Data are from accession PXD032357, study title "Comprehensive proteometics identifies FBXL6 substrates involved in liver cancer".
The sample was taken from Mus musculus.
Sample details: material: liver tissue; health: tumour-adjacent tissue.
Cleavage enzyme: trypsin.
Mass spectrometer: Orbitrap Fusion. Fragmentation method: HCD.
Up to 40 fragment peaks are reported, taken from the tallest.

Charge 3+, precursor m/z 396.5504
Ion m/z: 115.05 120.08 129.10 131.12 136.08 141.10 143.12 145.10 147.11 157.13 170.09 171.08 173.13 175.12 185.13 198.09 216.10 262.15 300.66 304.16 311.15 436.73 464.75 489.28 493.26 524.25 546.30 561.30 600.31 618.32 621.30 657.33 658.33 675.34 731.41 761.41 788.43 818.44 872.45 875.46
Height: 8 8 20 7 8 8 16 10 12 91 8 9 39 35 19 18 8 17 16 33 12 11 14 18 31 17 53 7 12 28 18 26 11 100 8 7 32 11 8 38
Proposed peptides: {"ALQSIEK(gg)ER": 0.99}
Modified residues: a diglycine remnant of ubiquitin on K7
Theoretical neutral mass: 1186.6306 Da
Explained intensity: 57%
Bonds covered: 7 of 8
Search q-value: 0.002
From protein: Transmembrane protein 205 (Tmem205, Q91XE8)
Protein's organism: Mus musculus
Neutral mass: 1186.629 Da
Order not fixed by the main ion series: A1-L2
Assigned peaks:
175.12: y1+
304.16: y2+
546.30: y3+
675.34: y4+
788.43: y5+
875.46: y6+
185.13: b2+
657.33: y4-H2O+
493.26: y7-H2O++
157.13: a2+
198.09: int(QS-H2O)
216.10: int(QS)